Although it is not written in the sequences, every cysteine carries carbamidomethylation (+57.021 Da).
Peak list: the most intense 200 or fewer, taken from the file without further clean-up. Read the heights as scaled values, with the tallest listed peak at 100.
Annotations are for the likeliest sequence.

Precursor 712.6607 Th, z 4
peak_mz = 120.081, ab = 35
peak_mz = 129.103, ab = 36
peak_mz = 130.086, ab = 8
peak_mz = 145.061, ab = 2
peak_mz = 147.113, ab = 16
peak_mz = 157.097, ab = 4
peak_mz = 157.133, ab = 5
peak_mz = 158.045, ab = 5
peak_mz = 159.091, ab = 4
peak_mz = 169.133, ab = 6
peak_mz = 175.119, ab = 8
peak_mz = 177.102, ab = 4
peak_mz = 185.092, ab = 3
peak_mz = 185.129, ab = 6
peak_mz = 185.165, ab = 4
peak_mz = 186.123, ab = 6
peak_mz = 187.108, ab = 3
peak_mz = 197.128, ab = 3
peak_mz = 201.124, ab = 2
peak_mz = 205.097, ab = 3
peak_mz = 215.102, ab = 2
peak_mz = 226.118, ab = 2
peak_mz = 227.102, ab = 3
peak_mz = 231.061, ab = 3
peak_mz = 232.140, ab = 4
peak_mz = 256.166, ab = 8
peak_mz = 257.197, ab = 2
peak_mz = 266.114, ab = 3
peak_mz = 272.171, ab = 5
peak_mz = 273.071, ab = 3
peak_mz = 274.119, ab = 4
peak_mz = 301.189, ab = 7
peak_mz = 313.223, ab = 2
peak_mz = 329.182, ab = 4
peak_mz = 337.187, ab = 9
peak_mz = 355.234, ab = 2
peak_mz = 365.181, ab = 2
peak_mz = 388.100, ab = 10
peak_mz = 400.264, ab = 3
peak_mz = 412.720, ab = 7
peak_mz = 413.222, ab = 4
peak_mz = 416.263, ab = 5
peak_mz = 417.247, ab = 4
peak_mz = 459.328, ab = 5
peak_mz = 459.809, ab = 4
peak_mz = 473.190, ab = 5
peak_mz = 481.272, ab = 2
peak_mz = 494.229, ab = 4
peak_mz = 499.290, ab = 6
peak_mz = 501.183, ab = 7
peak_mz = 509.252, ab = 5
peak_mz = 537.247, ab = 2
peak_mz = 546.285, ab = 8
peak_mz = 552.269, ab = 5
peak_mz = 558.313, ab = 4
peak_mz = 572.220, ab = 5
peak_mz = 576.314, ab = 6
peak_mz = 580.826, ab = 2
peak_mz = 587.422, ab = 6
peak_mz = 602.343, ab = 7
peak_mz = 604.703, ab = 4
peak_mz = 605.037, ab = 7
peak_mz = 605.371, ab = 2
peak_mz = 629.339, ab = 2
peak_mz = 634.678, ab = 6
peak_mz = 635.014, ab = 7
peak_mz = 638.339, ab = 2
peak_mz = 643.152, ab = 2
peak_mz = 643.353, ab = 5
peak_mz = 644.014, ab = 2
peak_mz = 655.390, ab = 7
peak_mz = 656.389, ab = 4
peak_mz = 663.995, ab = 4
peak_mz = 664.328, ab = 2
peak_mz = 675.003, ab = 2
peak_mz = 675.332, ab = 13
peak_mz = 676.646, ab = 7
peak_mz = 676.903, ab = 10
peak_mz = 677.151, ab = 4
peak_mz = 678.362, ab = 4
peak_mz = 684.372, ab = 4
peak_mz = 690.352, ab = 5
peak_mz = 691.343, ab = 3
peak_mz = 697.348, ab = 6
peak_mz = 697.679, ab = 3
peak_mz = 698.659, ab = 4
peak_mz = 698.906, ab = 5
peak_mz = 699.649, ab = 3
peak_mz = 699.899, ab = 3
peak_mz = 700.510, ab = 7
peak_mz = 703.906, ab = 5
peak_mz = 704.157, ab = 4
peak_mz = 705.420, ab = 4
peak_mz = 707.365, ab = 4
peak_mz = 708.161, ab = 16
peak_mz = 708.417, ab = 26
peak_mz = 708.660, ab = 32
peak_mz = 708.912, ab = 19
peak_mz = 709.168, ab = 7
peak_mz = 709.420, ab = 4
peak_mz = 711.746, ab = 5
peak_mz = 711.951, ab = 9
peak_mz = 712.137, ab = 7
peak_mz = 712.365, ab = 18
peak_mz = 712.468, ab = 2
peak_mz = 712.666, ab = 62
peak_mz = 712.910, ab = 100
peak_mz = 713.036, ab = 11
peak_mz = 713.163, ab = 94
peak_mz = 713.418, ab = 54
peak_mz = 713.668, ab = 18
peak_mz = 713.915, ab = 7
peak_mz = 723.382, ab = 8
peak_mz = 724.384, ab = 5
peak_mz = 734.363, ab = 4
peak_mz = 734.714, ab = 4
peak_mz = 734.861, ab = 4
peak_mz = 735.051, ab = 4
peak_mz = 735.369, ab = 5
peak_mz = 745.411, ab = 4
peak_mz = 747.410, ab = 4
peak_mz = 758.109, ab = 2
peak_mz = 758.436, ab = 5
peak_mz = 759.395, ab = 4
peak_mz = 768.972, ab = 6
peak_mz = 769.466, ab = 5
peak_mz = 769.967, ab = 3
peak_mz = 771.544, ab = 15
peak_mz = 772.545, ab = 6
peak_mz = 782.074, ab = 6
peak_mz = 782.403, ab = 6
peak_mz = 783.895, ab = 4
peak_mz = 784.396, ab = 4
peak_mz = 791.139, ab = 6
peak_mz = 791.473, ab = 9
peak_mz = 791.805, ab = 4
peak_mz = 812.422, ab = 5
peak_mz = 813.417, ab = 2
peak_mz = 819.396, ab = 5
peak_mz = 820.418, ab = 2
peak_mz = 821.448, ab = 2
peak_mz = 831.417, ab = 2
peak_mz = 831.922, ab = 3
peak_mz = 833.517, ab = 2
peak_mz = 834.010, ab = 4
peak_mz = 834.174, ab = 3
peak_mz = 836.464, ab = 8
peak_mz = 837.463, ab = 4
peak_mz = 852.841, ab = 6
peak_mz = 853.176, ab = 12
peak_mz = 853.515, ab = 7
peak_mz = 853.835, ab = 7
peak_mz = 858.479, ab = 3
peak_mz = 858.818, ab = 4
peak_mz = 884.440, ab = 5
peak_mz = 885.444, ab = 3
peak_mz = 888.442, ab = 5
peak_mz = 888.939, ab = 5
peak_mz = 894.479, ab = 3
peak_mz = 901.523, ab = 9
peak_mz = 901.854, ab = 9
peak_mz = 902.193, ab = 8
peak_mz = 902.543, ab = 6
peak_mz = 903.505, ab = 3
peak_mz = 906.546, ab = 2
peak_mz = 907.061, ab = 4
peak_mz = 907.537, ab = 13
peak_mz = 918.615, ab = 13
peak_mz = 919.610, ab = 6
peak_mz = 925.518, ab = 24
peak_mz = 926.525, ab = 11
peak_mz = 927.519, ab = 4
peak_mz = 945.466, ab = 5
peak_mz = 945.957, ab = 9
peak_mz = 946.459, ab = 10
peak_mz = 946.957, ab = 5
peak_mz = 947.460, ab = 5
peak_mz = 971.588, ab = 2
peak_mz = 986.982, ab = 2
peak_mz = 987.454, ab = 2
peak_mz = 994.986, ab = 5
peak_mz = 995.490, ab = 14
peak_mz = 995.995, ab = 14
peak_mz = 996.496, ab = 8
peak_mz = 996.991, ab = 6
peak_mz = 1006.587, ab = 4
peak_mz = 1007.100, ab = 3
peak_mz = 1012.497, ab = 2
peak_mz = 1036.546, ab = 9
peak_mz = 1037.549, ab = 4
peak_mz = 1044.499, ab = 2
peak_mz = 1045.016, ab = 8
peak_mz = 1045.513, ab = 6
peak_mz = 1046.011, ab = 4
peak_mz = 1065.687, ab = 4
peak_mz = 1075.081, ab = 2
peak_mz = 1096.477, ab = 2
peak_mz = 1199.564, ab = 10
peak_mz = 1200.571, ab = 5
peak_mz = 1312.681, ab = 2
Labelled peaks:
| m/z | ion |
|---|---|
| 147.113 | y1 |
| 459.328 | y4 |
| 587.422 | y5 |
| 700.510 | y6 |
| 771.544 | y7 |
| 918.615 | y8 |
| 459.809 | y8 2+ |
| 1065.687 | y9 |
| 768.972 | y13 2+ |
| 906.546 | y15 2+ |
| 604.703 | y15 3+ |
| 1006.587 | y17 2+ |
| 758.109 | y19 3+ |
| 791.139 | y20 3+ |
| 852.841 | y22 3+ |
| 676.646 | y23 4+ |
| 145.061 | b2 |
| 576.314 | b6 |
| 723.382 | b7 |
| 836.464 | b8 |
| 1036.546 | b10 |
| 644.014 | b17 3+ |
| 858.479 | b23 3+ |
| 129.103 | y1-H2O |
| 130.086 | y1-NH3 |
| 257.197 | y2-H2O |
| 274.119 | b3-H2O |
| 708.161 | precursor-H2O 4+ |
| 712.666 | precursor 4+ |
| 313.223 | AIK internal |
| 537.247 | NQFF internal |
| 120.081 | immonium F |
| 605.037 | y15 3+ isotope |
| 605.371 | y15 3+ 2nd isotope |
| 676.903 | y23 4+ isotope |
| 677.151 | y23 4+ 2nd isotope |
| 708.417 | precursor-H2O 4+ isotope |
| 724.384 | b7 isotope |
| 772.545 | y7 isotope |
| 791.473 | y20 3+ isotope |
| 791.805 | y20 3+ 2nd isotope |
| 837.463 | b8 isotope |
| 853.176 | y22 3+ isotope |
| 853.515 | y22 3+ 2nd isotope |
| 858.818 | b23 3+ isotope |
| 919.610 | y8 isotope |
| 1037.549 | b10 isotope |
Proposed peptides:
  GSFGKVFLAEFKKTNQFFAIKALKK - 0.99
Source protein: Protein kinase C theta type (PRKCQ, Q04759)
Organism: Homo sapiens
Residues whose order the peaks leave open: G1-S2, G4-K5, A9-E10, F11-K12, K13-Q16, A22-L23

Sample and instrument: The sample analysed here came from Homo sapiens. Proteolysis was carried out with trypsin. How were the ions fragmented? By HCD.